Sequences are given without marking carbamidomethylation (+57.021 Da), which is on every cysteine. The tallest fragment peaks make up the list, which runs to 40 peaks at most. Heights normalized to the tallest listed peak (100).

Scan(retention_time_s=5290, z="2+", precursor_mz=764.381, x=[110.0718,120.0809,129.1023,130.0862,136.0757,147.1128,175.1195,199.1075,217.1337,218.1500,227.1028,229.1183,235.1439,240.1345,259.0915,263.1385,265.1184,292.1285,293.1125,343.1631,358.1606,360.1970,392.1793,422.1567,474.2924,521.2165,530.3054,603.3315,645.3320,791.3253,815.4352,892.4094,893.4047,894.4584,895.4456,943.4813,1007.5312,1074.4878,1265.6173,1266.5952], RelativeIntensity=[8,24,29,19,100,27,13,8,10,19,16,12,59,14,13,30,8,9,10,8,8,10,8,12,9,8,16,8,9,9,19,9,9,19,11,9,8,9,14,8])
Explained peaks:
147.1128  y1 +K
474.2924  y4 +DLV
603.3315  y5 +E
894.4584  y7 +YQ
1007.5312  y8 +I
1265.6173  y10 +EE
263.1385  b2 +VY
392.1793  b3 +E
521.2165  b4 +E
129.1023  y1-H2O
130.0862  y1-NH3
235.1439  a2
229.1183  int. DL
259.0915  int. EE
265.1184  int. YE-CO
292.1285  int. YQ
293.1125  int. YE
358.1606  int. EDL
422.1567  int. YEE
136.0757  Y immonium
Proposed sequence: VYEEIYQEDLVK (very high, 99%)
Mods: none; Formula: C70H106N14O24; Bonds covered: 7 of 11; Order taken from the database: V1-Y2, Y6-Q7, D9-V11

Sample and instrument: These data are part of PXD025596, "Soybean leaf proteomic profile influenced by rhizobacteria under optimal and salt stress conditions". The sample was taken from Glycine max. Recorded for this sample: material: leaf; setting: growth chamber, vermiculite; time: 28 days after planting. Proteins were digested with trypsin. Data acquired on Q Exactive HF.